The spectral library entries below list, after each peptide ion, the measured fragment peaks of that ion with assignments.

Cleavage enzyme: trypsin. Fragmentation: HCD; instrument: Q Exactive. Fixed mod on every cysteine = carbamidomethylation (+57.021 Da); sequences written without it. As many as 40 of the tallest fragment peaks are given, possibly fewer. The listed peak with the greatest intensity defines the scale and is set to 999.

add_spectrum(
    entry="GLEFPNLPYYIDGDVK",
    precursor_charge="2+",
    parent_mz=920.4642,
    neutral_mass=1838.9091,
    moz=[171.112, 1069.518, 143.118, 212.102, 300.155, 1393.697, 325.186, 418.229, 824.344, 246.181, 533.256, 809.403, 424.186, 646.340, 652.296, 1182.604, 120.081, 261.123, 147.112, 1296.646, 249.124, 231.112, 537.270, 972.460, 359.172, 1148.520, 129.102, 184.108, 748.365, 277.119, 444.259, 976.474, 472.256, 238.140, 535.266, 297.192, 273.159, 861.440, 233.127, 402.200],
    I=[999, 917, 659, 627, 613, 365, 340, 195, 192, 179, 175, 162, 156, 151, 112, 112, 110, 97, 93, 87, 84, 80, 78, 73, 70, 70, 69, 69, 66, 60, 58, 57, 51, 51, 49, 48, 47, 46, 46, 46],
    ion=["b2", "y9", "a2", "int PN", "b3", "y12", "int PNL", "y4", "", "y2", "y5", "y7", "int PYY", "y6", "int PYYID", "y10", "imm. F", "int PY", "y1", "y11", "int EF-CO", "", "int LPYY", "y8", "int FPN", "", "y1-H2O", "int PN-CO", "int PNLPYY", "int EF", "", "", "int FPNL", "", "y9(2+)", "", "", "", "int PY-CO", ""]
)
Posterior probability: 0.99

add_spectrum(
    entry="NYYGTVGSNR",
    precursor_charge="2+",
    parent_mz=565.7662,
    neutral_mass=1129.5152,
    moz=[250.118, 853.415, 136.075, 690.353, 338.182, 110.071, 173.092, 501.304, 201.087, 730.409, 801.442, 175.118, 329.145, 456.249, 659.372, 824.392, 147.113, 155.081, 332.164, 278.112, 532.280, 433.210, 588.333, 129.102, 400.181, 233.092, 200.103, 290.160, 219.080, 481.227, 912.473, 1026.458, 252.108, 234.145, 347.228, 240.097, 441.177, 260.196, 459.292, 146.060],
    I=[999, 889, 780, 736, 662, 475, 470, 419, 383, 378, 350, 336, 331, 297, 281, 266, 248, 235, 234, 224, 200, 192, 184, 181, 172, 171, 159, 151, 138, 138, 136, 129, 129, 129, 122, 118, 115, 111, 109, 108],
    ion=["a2", "y8", "imm. Y", "y7", "", "", "", "", "", "", "", "y1", "", "", "", "", "", "", "", "b2", "y5", "y4", "", "", "", "", "", "", "", "", "", "", "", "", "", "", "b3", "", "", ""]
)
Posterior probability: 0.99

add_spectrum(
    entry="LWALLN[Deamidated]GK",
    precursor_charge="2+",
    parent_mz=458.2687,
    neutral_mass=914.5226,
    moz=[141.102, 319.160, 185.128, 618.360, 204.134, 616.365, 272.175, 157.133, 432.244, 187.087, 159.091, 300.170, 129.102, 147.113, 444.259, 132.081, 374.239, 359.172, 545.327, 371.206, 414.235, 130.065, 309.683, 258.123, 548.318, 393.212, 802.445, 301.148, 731.443, 113.107, 170.060, 521.305, 472.255, 598.355, 186.126, 217.134, 227.154, 298.211, 130.086, 245.128],
    I=[999, 726, 518, 496, 492, 478, 448, 420, 350, 286, 225, 210, 165, 146, 144, 142, 140, 137, 132, 124, 117, 115, 92, 88, 88, 86, 85, 85, 84, 81, 80, 75, 66, 66, 60, 57, 56, 55, 55, 48],
    ion=["", "y3", "int AL", "", "y2", "y6", "a2", "int AL-CO", "y4", "", "imm. W", "b2", "y1-H2O", "y1", "", "", "", "", "y5", "b3", "y4-H2O", "", "", "int WA", "", "y7-NH3(2+)", "y7", "y3-H2O", "", "", "", "", "", "", "", "", "", "int ALL", "y1-NH3", ""]
)
Posterior probability: 0.99